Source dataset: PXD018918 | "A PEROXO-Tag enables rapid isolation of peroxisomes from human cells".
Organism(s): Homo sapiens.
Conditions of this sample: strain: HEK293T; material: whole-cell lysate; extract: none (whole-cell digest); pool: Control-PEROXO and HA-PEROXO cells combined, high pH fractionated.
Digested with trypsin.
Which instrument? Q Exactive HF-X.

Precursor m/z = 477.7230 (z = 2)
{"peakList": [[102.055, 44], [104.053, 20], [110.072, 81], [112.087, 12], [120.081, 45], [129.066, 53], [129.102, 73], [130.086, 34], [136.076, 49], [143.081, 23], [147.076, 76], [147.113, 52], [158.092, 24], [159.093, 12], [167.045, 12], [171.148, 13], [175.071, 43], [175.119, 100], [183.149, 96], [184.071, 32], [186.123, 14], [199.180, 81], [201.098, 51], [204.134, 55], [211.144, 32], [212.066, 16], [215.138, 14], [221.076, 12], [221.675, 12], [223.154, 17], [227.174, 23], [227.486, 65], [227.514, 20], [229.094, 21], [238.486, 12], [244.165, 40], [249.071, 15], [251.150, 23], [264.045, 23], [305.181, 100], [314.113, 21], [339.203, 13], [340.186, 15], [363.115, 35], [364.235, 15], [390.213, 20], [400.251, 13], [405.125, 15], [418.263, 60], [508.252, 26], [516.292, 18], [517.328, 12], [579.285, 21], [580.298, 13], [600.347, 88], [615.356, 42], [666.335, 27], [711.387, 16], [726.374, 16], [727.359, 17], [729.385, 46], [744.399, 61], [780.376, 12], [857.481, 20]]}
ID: SSNC(mmts)VLTGK
Certainty: 99%
Competing matches: none found
Molecular formula: C37H67N11O14S2; Calculated mass: 953.4310 Da; Precursor error: +0.4 ppm; Matched intensity: 28%; Cleavages seen: 7 of 8; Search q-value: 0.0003; Protein's organism: Homo sapiens; Measured neutral mass: 953.431 Da
Annotation:
ion	m/z
y1-H2O	129.102
y1-NH3	130.086
a2	147.076
y1	147.113
b2	175.071
y2-H2O	186.123
y2	204.134
y3	305.181
int(NC(mmts)V)	363.115
y4-H2O	400.251
y4	418.263
y5	517.328
y6	666.335
y7	780.376